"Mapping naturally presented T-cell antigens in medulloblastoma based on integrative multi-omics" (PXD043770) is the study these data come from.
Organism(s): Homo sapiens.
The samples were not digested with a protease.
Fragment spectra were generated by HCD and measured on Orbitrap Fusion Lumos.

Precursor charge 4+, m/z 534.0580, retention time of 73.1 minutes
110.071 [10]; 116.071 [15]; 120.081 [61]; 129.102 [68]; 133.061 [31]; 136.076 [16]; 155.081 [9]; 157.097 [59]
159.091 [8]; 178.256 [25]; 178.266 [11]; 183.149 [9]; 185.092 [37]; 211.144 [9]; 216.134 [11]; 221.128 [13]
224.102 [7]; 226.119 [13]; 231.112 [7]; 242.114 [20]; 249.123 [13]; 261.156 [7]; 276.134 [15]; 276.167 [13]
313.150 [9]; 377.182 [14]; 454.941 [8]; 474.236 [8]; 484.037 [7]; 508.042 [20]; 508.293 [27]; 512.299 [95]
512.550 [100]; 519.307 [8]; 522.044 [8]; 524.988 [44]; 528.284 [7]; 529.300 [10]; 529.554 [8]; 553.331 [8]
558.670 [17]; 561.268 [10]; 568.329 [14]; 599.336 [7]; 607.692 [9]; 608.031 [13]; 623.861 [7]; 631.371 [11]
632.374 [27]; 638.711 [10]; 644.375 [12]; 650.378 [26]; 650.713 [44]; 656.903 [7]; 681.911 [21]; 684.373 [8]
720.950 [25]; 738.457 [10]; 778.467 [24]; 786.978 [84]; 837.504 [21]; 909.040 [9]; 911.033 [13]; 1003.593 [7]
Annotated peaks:
133.061: y(1)
261.156: y(2)
568.329: y(9)++
632.374: y(10)++
681.911: y(11)++
454.941: y(11)+++
738.457: y(12)++
786.978: y(13)++
524.988: y(13)+++
837.504: y(14)++
558.670: y(14)+++
911.033: y(15)++
607.692: y(15)+++
631.371: y(16)+++
650.378: y(17)+++
512.299: y(18)++++
185.092: b(2)
242.114: b(3)
313.150: b(4)
561.268: b(6)
623.861: y(10)-NH3++
778.467: y(13)-NH3++
224.102: b(3)-H2O
157.097: a(2)
529.554: prec-H2O++++
155.081: int PG
183.149: int PL-CO
211.144: int PL
216.134: int SK
221.128: int FT-CO
226.119: int PGA
231.112: int FT-H2O
249.123: int FT
276.134: int GAF
377.182: int GAFT
474.236: int PGAFT
120.081: imm(F)
136.076: imm(Y)
512.550: y(18)++++ M+1
608.031: y(15)+++ M+1
650.713: y(17)+++ M+1
Candidate sequences:
#1 SPGAFTPLVKLERLYLSKN: near certain, 99%
Mods: none; Precursor error: +1.6 ppm; Backbone bonds with an ion: 12 of 18; Source protein: Decorin (DCN, P07585); Protein positions: 121-139; Species: Homo sapiens; Order taken from the database: L11-S17